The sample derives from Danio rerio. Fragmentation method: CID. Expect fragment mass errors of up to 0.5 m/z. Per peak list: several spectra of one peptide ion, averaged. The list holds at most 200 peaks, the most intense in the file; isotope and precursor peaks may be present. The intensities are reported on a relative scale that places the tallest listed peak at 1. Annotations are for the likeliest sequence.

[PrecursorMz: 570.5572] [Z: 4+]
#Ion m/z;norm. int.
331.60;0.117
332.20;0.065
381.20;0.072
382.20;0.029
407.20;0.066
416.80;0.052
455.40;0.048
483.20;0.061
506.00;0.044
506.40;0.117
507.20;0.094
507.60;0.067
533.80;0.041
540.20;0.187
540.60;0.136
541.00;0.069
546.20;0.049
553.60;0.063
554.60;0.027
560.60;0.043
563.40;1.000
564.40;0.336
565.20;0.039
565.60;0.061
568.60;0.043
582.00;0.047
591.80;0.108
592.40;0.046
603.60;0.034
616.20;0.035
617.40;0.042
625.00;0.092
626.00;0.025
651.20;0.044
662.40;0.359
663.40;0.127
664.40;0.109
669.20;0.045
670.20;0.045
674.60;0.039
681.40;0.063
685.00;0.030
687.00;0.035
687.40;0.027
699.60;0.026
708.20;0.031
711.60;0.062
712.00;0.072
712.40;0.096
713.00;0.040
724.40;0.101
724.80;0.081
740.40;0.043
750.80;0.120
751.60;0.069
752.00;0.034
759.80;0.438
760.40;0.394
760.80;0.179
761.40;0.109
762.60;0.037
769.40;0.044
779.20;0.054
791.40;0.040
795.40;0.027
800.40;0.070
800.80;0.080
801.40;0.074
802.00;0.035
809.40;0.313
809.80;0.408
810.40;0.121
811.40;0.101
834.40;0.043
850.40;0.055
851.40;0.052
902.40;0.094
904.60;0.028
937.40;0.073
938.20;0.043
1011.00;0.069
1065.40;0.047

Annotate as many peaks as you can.
y3 = 407.20, y4 = 506.40, y5 = 563.40, y6 = 662.40, b6 = 708.20, b7 = 779.20, b8 = 850.40, b9 = 937.40, b10 = 1065.40, b14^2 = 724.40, b15^2 = 759.80, b16^2 = 809.80, y15^2 or b15-H2O^2 = 750.80, b16-H2O^2 or b16-NH3^2 = 800.80, y5 M+1 = 564.40, y6 M+1 = 663.40

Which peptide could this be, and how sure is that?
- YPNFGEAASKPDGLAVVGVFLK (near certain, 99%)